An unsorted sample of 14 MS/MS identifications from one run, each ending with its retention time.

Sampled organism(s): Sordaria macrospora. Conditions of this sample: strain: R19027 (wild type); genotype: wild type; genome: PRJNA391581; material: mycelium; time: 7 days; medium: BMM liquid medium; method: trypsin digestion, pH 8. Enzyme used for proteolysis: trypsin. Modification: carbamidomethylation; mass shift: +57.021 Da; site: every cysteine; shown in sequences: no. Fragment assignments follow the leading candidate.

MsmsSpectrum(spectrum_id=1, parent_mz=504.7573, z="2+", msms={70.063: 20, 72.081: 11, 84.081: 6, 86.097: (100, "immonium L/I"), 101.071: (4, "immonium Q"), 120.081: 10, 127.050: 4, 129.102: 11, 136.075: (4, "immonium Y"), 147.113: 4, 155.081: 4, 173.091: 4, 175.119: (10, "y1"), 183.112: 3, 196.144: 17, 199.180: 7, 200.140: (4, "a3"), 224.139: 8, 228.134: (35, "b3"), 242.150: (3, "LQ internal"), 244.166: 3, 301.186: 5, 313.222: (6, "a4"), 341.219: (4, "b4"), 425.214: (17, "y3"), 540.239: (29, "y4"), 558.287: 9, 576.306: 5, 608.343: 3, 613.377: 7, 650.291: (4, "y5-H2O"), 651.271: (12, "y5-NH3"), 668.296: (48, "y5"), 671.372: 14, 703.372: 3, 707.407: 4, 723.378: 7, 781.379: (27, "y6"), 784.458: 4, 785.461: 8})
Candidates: {"GGLLQDSYR": "secure"}
Retention time: 27.9 min

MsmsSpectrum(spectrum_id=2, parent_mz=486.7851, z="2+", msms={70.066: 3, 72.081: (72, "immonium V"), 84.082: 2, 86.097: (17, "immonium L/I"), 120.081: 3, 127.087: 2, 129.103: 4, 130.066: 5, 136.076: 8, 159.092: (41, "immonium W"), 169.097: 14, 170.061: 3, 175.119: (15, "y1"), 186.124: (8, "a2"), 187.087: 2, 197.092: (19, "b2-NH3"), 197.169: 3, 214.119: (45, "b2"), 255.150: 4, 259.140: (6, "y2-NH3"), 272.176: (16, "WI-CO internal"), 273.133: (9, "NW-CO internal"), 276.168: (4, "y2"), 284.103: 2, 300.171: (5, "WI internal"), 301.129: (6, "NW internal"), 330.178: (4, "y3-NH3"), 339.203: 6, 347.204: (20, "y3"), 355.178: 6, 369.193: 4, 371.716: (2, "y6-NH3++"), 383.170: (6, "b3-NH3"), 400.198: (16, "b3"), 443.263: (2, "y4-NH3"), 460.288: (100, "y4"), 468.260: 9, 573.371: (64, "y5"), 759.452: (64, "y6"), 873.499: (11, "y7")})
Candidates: {"VNWIIATR": "secure"}
Retention time: 49.1 min

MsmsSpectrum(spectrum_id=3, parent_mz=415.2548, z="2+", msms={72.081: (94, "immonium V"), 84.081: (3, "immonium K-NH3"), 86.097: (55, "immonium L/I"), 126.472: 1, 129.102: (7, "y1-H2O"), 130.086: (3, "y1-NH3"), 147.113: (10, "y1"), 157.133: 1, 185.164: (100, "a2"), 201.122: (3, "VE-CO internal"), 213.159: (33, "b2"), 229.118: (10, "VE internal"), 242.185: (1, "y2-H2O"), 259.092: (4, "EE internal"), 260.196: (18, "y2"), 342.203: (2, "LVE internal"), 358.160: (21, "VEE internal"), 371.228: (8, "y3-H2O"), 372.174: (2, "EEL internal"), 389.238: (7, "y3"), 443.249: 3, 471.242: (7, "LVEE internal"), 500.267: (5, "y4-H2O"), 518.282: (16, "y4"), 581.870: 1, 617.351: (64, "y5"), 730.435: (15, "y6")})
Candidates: {"VLVEELK": "secure"}
Retention time: 30.9 min

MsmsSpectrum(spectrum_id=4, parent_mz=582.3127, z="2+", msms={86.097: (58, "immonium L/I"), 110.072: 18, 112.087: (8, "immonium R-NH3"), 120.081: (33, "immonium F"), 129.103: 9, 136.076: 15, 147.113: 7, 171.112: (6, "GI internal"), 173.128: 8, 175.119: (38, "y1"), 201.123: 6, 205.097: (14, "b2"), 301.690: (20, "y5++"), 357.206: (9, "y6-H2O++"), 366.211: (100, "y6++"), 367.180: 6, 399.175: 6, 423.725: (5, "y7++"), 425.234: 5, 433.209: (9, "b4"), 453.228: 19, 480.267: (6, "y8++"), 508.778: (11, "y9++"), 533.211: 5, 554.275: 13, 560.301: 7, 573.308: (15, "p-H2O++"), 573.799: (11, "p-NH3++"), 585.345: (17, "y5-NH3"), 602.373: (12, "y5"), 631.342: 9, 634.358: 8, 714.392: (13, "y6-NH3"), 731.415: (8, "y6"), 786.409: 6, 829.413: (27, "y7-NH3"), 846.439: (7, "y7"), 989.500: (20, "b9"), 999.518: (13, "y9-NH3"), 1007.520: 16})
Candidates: {"FGIDEGTLRR": "secure"}
Retention time: 30.7 min

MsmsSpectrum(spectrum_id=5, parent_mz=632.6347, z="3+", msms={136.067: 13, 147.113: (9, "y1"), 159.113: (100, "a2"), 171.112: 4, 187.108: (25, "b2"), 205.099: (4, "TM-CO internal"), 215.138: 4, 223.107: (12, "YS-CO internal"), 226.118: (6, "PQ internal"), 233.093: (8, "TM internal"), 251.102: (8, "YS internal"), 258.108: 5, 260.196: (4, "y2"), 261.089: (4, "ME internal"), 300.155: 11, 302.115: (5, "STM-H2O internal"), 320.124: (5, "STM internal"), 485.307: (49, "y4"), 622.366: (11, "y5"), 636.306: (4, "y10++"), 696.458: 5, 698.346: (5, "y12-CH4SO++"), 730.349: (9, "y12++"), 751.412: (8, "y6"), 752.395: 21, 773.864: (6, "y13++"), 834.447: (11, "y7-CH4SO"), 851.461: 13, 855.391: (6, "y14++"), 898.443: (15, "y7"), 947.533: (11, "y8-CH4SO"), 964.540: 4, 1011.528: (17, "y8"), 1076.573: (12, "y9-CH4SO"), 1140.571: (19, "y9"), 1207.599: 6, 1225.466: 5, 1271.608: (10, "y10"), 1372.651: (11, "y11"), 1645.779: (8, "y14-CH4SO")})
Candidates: {"SVYSSTMELM(+15.99)EHPQIK": "secure"}
Retention time: 42.1 min

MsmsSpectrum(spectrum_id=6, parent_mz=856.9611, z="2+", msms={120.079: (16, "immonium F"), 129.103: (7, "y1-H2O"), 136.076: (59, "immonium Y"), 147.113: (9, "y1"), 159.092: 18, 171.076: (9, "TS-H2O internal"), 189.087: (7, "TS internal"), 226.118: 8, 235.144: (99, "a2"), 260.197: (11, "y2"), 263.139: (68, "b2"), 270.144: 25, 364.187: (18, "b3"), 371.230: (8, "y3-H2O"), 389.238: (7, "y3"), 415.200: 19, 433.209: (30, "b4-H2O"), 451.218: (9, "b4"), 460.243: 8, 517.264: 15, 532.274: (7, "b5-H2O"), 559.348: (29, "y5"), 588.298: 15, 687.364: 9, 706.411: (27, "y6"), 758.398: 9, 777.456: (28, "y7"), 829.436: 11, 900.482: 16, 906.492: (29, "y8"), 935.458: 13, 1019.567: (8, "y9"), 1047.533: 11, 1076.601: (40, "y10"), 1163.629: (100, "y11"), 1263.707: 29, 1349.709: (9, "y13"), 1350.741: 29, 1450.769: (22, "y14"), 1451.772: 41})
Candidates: {"YVTSVSGLEAFGLELK": "secure"}
Retention time: 82.0 min

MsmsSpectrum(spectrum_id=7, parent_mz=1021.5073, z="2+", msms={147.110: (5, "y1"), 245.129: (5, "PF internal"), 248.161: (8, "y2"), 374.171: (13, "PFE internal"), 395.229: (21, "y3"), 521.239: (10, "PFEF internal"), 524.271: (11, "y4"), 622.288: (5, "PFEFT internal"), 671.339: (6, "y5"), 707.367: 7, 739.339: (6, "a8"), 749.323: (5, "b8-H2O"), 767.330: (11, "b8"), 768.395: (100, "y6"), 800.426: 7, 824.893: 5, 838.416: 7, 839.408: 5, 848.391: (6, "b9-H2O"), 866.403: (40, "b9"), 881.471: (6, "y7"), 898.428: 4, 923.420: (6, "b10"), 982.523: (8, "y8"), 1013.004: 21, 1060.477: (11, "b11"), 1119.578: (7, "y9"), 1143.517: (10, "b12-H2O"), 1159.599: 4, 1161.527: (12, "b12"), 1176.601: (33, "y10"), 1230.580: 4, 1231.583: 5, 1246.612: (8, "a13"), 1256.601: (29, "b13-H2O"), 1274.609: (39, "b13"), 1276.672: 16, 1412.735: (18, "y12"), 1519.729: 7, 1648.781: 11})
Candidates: {"GPSSDSVHVGHTIPFEFTK": "secure"}
Retention time: 44.6 min

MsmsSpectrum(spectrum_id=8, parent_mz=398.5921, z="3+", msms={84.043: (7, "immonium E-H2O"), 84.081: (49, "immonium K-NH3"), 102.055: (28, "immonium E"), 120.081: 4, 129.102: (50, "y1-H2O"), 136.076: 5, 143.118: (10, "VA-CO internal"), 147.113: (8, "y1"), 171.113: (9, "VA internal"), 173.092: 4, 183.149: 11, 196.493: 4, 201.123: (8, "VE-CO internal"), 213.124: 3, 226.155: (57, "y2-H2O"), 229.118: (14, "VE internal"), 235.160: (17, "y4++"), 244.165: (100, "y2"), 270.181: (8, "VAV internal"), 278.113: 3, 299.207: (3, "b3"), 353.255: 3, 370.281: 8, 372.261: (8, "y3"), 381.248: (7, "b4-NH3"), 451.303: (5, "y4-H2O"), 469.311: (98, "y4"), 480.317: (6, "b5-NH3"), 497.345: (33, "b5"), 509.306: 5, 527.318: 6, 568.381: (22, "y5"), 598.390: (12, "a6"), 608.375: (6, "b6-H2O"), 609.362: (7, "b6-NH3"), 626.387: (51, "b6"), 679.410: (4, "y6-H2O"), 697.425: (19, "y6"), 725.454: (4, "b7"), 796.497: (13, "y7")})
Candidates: {"KVAVVEVPKPK": "secure"}
Retention time: 14.7 min

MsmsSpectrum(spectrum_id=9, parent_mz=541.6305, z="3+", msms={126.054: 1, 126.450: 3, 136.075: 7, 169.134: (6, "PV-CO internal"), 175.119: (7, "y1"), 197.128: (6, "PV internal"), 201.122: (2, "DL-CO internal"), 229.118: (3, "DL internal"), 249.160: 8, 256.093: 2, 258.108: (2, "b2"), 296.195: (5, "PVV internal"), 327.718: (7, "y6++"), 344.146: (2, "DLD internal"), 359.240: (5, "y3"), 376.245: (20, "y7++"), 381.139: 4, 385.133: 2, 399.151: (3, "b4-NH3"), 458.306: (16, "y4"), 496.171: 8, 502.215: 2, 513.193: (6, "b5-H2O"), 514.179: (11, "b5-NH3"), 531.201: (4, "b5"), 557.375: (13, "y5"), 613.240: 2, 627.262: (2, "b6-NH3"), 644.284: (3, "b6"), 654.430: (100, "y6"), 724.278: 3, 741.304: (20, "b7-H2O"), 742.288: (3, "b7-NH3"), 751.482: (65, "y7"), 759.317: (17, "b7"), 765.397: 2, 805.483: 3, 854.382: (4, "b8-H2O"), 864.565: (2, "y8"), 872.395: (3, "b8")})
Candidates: {"QEGTDLDLPPVVLAR": "secure"}
Retention time: 72.4 min

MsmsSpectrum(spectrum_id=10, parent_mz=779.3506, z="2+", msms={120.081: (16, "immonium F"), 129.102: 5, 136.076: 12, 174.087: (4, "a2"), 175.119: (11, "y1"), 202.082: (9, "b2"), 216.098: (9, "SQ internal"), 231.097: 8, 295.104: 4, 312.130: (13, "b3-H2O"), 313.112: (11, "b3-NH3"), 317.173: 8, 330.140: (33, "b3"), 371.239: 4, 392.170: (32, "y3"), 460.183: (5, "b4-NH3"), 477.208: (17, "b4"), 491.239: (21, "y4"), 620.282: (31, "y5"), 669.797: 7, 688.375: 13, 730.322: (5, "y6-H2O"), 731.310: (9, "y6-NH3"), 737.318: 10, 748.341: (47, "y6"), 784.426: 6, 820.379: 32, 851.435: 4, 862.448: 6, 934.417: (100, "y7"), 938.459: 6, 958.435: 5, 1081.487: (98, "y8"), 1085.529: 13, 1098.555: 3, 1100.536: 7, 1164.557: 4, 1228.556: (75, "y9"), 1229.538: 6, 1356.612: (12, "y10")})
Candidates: {"NSQFFWQEVGCR": "secure"}
Retention time: 59.9 min

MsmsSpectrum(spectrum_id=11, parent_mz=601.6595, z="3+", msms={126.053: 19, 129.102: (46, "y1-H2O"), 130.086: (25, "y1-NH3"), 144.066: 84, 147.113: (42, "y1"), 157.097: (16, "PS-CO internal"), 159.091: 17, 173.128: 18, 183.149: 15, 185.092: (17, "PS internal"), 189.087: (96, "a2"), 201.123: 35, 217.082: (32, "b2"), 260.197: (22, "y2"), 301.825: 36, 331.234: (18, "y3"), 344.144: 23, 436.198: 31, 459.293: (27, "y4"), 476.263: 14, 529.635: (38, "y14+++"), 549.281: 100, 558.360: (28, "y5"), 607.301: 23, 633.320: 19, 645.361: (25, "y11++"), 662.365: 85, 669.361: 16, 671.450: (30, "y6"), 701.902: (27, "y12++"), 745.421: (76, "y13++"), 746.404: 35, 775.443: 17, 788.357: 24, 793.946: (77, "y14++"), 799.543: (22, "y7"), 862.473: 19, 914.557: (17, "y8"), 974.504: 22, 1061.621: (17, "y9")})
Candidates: {"DTPSLNNFDKLVQALK": "secure"}
Probably co-isolated: VTFNPIDGPSIIICTR [z=3] - b2 = 201.123, y3 = 436.198, y4 = 549.281, y5 = 662.365, y6 = 775.443
Retention time: 78.5 min

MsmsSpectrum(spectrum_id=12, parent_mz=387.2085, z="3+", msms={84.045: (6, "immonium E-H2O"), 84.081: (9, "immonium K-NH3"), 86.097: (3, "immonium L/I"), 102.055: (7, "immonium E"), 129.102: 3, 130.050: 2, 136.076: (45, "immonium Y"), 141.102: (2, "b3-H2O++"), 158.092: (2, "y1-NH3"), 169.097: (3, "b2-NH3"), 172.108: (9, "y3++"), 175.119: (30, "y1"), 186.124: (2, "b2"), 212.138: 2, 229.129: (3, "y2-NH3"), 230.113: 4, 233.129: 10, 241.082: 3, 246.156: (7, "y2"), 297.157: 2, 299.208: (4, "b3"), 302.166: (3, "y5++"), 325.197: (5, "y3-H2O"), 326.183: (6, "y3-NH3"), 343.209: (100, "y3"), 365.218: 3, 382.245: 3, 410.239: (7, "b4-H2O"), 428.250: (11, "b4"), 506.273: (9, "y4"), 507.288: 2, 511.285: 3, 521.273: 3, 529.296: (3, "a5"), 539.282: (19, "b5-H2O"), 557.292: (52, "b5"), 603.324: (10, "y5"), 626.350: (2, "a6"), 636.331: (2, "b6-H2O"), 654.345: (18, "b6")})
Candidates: {"KGLEEPYPAR": "secure"}
Retention time: 13.7 min

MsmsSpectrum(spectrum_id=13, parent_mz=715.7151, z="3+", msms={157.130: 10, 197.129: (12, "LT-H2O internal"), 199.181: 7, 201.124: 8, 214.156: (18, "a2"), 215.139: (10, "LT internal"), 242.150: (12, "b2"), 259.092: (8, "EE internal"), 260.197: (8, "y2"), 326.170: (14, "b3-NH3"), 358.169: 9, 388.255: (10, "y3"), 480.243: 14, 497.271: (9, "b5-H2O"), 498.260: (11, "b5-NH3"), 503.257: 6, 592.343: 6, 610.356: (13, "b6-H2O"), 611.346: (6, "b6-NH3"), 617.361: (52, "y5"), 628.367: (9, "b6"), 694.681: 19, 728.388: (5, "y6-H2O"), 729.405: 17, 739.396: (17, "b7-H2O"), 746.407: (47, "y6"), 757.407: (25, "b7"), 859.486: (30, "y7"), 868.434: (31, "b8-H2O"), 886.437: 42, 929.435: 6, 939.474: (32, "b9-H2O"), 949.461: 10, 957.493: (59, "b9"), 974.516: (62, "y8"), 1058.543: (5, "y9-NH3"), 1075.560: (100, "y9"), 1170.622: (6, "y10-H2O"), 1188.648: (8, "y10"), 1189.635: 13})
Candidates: {"QLTATLEEALTDLETQQLK": "secure"}
Retention time: 94.9 min

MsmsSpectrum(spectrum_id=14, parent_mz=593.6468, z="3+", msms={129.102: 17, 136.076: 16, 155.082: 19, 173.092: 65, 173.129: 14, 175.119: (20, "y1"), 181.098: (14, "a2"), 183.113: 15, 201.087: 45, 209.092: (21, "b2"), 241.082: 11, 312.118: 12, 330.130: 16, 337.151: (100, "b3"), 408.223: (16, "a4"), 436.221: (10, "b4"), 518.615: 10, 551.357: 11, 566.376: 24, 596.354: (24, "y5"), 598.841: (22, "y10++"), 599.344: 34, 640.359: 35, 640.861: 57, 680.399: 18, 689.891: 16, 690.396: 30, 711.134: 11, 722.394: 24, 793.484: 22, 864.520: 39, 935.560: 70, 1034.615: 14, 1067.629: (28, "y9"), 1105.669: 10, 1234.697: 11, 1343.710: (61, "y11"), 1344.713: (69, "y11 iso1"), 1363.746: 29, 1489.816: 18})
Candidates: {"(-17.03)-QPQVM(+15.99)ETTIRPPVQR": "secure"}
Retention time: 45.1 min